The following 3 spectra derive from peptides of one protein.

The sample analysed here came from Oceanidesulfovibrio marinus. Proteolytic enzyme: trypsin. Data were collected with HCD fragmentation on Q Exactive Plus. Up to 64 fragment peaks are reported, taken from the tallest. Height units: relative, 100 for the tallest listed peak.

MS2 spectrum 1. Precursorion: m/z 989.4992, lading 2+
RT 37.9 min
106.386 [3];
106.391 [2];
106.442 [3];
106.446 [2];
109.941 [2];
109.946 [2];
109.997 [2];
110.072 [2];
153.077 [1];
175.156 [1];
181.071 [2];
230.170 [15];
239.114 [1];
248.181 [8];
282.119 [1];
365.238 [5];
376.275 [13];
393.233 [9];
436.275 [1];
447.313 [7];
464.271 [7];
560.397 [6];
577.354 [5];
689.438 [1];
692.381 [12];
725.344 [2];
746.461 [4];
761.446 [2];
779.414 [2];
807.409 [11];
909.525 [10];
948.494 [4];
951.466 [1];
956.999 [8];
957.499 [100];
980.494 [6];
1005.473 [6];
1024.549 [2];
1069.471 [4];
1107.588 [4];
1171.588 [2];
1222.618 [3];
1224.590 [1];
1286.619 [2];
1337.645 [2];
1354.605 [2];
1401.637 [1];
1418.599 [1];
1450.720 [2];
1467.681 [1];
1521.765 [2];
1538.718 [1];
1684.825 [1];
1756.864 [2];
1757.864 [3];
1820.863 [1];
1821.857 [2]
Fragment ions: 376.28 (y_1 +K(+229.16)), 447.31 (y_2 +A), 560.40 (y_3 +L), 689.44 (y_4 +E), 746.46 (y_5 +G), 909.53 (y_6 +Y), 1024.55 (y_7 +D), 1171.59 (y_8 +M(+15.99)), 1286.62 (y_9 +D), 1401.64 (y_10 +D), 393.23 (b_1 +(+229.16)-Y), 464.27 (b_2 +A), 577.35 (b_3 +L), 692.38 (b_4 +D), 807.41 (b_5 +D), 1069.47 (b_7 +M(+15.99)D), 1418.60 (b_10 +YGE), 1107.59 (y_8-CH4SO), 1222.62 (y_9-CH4SO), 1337.65 (y_10-CH4SO), 1450.72 (y_11-CH4SO), 1521.77 (y_12-CH4SO), 1005.47 (b_7-CH4SO), 1354.61 (b_10-CH4SO), 1467.68 (b_11-CH4SO), 1538.72 (b_12-CH4SO), 365.24 (a_1), 436.28 (a_2), 779.41 (a_5), 957.50 (prec-CH4SO++), 980.49 (prec-H2O++), 230.17 (whole tag)
Plausible peptides:
* (+229.16)-YALDDM(+15.99)DYGELAK(+229.16) (prob. 99%)

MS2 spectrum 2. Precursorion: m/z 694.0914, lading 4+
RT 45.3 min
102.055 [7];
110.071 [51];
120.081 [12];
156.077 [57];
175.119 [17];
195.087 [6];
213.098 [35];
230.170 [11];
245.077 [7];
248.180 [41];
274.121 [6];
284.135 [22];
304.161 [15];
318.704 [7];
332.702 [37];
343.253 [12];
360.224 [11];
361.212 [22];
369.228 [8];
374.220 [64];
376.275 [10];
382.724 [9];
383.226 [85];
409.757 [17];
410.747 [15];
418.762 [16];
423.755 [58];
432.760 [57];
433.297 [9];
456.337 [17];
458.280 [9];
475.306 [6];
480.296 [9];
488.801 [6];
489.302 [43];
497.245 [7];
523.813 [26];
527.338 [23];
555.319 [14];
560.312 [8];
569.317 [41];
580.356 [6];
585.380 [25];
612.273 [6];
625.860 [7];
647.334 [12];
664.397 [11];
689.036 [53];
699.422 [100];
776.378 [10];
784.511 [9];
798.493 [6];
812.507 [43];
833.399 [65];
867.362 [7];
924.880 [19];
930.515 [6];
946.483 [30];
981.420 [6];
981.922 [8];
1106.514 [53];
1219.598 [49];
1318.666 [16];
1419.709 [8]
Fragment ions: 156.08 (y_1 +H), 213.10 (y_2 +G), 284.14 (y_3 +A), 497.25 (y_5 +NV), 612.27 (y_6 +D), 867.36 (y_15++), 924.88 (y_16++ +D), 981.42 (y_17++ +I), 343.25 (b_1 +(+229.16)-L), 456.34 (b_2 +L), 585.38 (b_3 +E), 699.42 (b_4 +N), 812.51 (b_5 +I), 195.09 (y_2-H2O), 784.51 (a_5), 102.06 (imm E), 110.07 (imm H), 120.08 (imm F), 230.17 (whole tag), 981.92 (y_17++ iso1)
Plausible peptides:
* (+229.16)-LLENIIDEEQEHANHFDNVAGH (prob. 99%)

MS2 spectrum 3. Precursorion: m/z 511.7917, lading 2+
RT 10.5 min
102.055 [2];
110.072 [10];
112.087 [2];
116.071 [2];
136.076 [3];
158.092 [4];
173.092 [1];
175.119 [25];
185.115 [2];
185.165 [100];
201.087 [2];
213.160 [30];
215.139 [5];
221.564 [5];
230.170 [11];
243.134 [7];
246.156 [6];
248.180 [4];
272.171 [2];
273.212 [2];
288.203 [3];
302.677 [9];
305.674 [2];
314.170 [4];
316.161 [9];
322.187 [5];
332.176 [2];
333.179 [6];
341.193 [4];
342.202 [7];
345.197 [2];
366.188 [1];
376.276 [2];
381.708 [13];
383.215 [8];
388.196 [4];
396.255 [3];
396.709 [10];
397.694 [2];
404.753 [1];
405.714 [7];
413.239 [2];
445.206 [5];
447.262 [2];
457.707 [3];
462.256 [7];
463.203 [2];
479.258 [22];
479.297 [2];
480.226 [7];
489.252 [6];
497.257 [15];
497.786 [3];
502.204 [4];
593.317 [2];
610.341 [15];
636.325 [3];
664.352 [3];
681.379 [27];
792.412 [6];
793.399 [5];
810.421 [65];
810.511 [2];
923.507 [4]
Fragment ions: 175.12 (y_1 +R), 246.16 (y_2 +A), 383.22 (y_3 +H), 497.26 (y_4 +N), 610.34 (y_5 +L), 305.67 (y_5++), 681.38 (y_6 +A), 341.19 (y_6++), 810.42 (y_7 +E), 405.71 (y_7++), 923.51 (y_8 +I), 462.26 (y_8++), 213.16 (b_2 +VI), 342.20 (b_3 +E), 413.24 (b_4 +A), 158.09 (y_1-NH3), 366.19 (y_3-NH3), 480.23 (y_4-NH3), 593.32 (y_5-NH3), 664.35 (y_6-NH3), 792.41 (y_7-H2O), 793.40 (y_7-NH3), 396.71 (y_7-H2O++), 185.17 (a_2), 173.09 (EA-CO internal), 201.09 (EA internal), 215.14 (IE-CO internal), 243.13 (IE internal), 314.17 (IEA internal), 102.06 (imm E), 110.07 (imm H), 112.09 (imm R-NH3)
Plausible peptides:
* VIEALNHAR (prob. 99%)

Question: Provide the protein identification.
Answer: Bacterioferritin (DQK91_16975, A0A6P1ZEG7).

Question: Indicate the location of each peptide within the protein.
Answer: VIEALNHAR (10-18), YALDDMDYGELAK (33-45), LLENIIDEEQEHANHFDNVAGH (122-143).

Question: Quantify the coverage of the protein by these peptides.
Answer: Coverage = 44/176 residues = 25%.